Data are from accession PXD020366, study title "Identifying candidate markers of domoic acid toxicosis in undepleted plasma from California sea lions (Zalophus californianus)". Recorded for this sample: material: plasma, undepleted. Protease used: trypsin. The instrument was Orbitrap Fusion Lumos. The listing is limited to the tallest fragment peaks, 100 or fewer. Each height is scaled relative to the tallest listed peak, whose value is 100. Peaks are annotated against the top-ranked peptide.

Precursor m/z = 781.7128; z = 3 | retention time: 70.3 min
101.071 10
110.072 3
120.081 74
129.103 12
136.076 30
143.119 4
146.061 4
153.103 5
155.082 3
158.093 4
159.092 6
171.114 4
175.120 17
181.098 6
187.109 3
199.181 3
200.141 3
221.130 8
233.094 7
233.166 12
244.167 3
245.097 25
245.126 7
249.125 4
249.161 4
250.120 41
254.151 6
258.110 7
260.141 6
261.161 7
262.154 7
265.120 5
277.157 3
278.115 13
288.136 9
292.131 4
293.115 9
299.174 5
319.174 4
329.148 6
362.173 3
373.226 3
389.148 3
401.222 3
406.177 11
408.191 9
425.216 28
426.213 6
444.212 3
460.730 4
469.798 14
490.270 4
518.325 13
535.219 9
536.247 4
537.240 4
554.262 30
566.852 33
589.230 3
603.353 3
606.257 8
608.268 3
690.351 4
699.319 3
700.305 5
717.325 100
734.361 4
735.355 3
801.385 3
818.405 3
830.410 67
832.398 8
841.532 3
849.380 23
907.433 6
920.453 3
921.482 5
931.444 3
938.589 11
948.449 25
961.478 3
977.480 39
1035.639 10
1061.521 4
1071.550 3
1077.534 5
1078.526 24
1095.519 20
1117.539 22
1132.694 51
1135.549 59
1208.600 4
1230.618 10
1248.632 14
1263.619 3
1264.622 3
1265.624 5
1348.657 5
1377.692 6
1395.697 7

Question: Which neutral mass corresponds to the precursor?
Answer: Multiplying (m/z − 1.00728) by 3 gives a neutral mass of 2342.117 Da.

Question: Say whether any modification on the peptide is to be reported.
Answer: None.

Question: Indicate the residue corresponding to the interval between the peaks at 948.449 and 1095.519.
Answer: The interval measures 147.070 and matches phenylalanine (F), residue mass 147.068.

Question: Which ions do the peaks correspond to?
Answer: y1+ +R = 175.12, y2+ +S = 262.15, y3+ +Y = 425.22, y4+ +E = 554.26, y5+ +Y = 717.33, y6+ +L = 830.41, y7+ +F = 977.48, y8+ +T = 1078.53, y9+ +G = 1135.55, y10+ +L = 1248.63, y11+ +F = 1395.70, b2+ +NY = 278.12, b3+ +Q = 406.18, b4+ +E = 535.22, b5+ +A = 606.26, b7+ +KD = 849.38, b8+ +V = 948.45, b9+ +F = 1095.52, b10+ +L = 1208.60, b11+ +G = 1265.62, y1-NH3+ = 158.09, y2-NH3+ = 245.13, y3-NH3+ = 408.19, y4-H2O+ = 536.25, y4-NH3+ = 537.24, y5-H2O+ = 699.32, y5-NH3+ = 700.31, y9-H2O+ = 1117.54, y10-H2O+ = 1230.62, y11-H2O+ = 1377.69, b3-NH3+ = 389.15, b5-NH3+ = 589.23, b12-H2O+ = 1348.66, a2+ = 250.12, a8+ = 920.45, int. LG-CO = 143.12, int. LG = 171.11, int. AK = 200.14, int. TF-CO = 221.13, int. FL-CO = 233.17, int. TF = 249.13, int. LY-CO = 249.16, int. QE = 258.11, int. FL = 261.16, int. YE-CO = 265.12, int. LY = 277.16, int. YQ = 292.13, int. YE = 293.12, int. QEA = 329.15, int. DVF = 362.17, int. EAKD = 444.21, int. KDVF = 490.27, Q immonium = 101.07, F immonium = 120.08, Y immonium = 136.08

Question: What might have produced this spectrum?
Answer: NYQEAKDVFLGTFLYEYSR
P(correct): 99%

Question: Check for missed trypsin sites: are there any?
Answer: Uncut after K6; total 1.

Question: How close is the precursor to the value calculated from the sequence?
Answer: Error in ppm: -2.3 (calculated m/z 781.7146).

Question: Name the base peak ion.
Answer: The signal at m/z 717.325 corresponds to y5+, namely the last 5 residues (YEYSR), charge 1+.